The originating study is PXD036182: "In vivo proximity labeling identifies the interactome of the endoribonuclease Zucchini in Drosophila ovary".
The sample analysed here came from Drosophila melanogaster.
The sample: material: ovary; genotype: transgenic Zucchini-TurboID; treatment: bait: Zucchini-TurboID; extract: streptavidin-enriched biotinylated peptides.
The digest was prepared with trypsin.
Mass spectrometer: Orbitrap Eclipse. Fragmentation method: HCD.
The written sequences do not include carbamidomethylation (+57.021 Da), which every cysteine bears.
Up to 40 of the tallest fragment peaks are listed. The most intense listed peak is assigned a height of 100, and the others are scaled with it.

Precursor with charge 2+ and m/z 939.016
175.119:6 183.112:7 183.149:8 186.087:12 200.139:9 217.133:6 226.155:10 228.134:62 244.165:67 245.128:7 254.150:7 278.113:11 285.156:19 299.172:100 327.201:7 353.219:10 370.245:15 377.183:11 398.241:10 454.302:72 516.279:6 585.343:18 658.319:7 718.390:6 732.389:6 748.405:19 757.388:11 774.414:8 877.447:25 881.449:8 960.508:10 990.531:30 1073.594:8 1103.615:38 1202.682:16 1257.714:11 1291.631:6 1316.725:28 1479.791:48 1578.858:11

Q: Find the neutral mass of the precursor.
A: Neutral mass: 1876.017 Da; formula: (m/z − 1.00728) × 2.

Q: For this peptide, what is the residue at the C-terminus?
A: It is lysine (K).

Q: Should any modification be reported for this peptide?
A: No reportable modification.

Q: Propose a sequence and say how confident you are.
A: INAVYNVLLEYMPLPK
Est. probability: 99%

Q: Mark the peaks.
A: 186.087 is int. NA | 200.139 is a2 | 226.155 is y2-H2O | 228.134 is b2 | 244.165 is y2 | 278.113 is int. YN | 285.156 is int. NAV | 299.172 is b3 | 327.201 is int. NVL | 370.245 is a4 | 377.183 is int. VYN | 398.241 is b4 | 454.302 is y4 | 585.343 is y5 | 658.319 is b6-NH3 | 748.405 is y6 | 757.388 is b7-NH3 | 774.414 is b7 | 877.447 is y7 | 990.531 is y8 | 1103.615 is y9 | 1202.682 is y10 | 1316.725 is y11 | 1479.791 is y12 | 1578.858 is y13

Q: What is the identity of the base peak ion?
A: Ion b3 is the peak at m/z 299.172: the first 3 residues (INA), charge 1+.

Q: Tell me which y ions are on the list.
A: y2, y4, y5, y6, y7, y8, y9, y10, y11, y12 and y13.